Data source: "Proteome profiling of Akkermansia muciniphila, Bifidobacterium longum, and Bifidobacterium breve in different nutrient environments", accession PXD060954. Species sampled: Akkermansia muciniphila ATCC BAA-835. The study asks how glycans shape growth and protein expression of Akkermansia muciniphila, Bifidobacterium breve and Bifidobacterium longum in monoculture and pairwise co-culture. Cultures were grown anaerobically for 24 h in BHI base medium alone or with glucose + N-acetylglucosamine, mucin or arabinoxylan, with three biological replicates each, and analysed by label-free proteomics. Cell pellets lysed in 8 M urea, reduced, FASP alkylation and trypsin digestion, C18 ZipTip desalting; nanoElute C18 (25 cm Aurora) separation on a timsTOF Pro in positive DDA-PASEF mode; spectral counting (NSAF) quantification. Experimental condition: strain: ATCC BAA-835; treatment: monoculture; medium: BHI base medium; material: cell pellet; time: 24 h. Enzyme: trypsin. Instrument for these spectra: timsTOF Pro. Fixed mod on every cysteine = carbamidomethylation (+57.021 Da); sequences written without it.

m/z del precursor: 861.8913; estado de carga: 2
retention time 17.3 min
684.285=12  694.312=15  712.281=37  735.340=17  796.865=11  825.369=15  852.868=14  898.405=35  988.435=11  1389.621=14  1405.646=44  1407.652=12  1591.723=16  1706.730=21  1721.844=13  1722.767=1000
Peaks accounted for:
- 735.340: y6
- 898.405: y7 +Y
- 1405.646: y11
- 1591.723: y12 +W
- 712.281: b5
- 825.369: b6 +L
- 988.435: b7 +Y
- 694.312: y11-H2O 2+
- 684.285: a5
- 1722.767: parent
Sequence: MWQEHLYNMDSLR
Assignment confidence: fairly high
PTMs: none
Molecular formula: C75H111N21O22S2
Matched intensity: 93%
From protein: Protein translocase subunit SecA (secA, B2UPV6)
Residues: 916-928
Protein's organism: Akkermansia muciniphila